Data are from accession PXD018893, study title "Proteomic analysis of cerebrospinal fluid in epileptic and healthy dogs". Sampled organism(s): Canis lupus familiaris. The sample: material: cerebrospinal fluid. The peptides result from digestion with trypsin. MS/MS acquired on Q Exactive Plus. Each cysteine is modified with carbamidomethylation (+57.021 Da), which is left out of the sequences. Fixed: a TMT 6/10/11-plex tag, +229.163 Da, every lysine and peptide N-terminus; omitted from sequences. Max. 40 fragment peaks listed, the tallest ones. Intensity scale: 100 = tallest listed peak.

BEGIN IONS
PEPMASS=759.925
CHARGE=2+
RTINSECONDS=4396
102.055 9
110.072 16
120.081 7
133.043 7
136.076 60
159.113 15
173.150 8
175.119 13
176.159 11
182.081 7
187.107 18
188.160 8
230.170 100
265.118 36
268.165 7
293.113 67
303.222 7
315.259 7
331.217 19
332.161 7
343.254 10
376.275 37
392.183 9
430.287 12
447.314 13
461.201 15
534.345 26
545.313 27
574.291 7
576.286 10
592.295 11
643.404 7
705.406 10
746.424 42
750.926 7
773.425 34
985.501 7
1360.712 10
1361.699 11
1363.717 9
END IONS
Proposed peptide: TVDLDPDSAK (prob. 99%)
Share of listed intensity explained: 44%; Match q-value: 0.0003; Measured neutral mass: 1517.835 Da
Matched peaks:
mz,ion
376.275,y1
447.314,y2
534.345,y3
746.424,y5
331.217,b1
430.287,b2
545.313,b3
773.425,b5
985.501,b7
303.222,a1
750.926,prec-H2O²⁺
230.170,cleaved tag